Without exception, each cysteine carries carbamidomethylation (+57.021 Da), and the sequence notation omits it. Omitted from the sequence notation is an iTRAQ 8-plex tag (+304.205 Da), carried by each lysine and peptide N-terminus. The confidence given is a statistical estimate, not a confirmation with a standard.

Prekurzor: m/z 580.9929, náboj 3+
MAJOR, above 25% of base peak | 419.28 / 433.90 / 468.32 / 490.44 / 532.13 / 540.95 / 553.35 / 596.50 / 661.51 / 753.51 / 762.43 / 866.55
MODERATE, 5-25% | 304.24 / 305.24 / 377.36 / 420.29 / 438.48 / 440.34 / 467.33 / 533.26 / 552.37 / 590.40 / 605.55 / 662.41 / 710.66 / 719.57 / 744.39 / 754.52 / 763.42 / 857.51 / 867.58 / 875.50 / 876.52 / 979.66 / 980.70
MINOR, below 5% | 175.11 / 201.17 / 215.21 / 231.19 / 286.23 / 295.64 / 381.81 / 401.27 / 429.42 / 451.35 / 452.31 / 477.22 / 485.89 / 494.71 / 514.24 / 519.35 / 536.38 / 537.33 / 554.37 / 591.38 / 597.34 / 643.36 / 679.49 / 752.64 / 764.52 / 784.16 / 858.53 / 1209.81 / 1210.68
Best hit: TLAYIITELDER
P(correct): 0.99
Next best: nothing close
Mods: only the fixed ones
Backbone bonds with an ion: 10 of 11
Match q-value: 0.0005
From protein: V-type proton ATPase subunit D (Atp6v1d, A0A8I6A161)
Observed mass: 1739.957 Da
Residues the ladder does not order: T1-L2
Interpreted peaks:
  532.13 b(7)-H2O(2+)
  661.51 y(5)
  762.43 y(6)
  596.50 b(8)-H2O(2+)
  866.55 b(5)
  490.44 b(6)(2+)
  753.51 b(4)
  540.95 b(7)(2+)
  433.90 b(5)(2+)
  419.28 y(3)
  875.50 y(7)
  662.41 y(5) 13C
  763.42 y(6) 13C
  590.40 b(3)
  304.24 y(2)
  605.55 b(8)(2+)
  867.58 b(5) 13C
  754.52 b(4) 13C
  377.36 b(4)(2+)
  979.66 b(6)
  438.48 y(7)(2+)
  876.52 y(7) 13C
  719.57 b(10)(2+)
  710.66 b(10)-H2O(2+)
  857.51 y(7)-H2O
  420.29 y(3) 13C
  744.39 y(6)-H2O
  980.70 b(6) 13C
  519.35 b(2)
  381.81 y(6)(2+)
  429.42 y(7)-H2O(2+)
  643.36 y(5)-H2O
  591.38 b(3) 13C
  784.16 b(11)(2+)
  514.24 y(4)-H2O
  401.27 y(3)-H2O
  858.53 y(7)-H2O 13C
  1209.81 b(8)

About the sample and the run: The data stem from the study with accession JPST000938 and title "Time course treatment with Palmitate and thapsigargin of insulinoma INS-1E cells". The origin of the sample is Rattus rattus. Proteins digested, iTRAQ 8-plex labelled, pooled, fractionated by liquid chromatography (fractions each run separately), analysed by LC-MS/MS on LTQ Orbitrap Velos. The sample was digested using trypsin. Instrument = LTQ Orbitrap Velos; fragmentation = CID. Fragment m/z values are accurate only to about 0.5.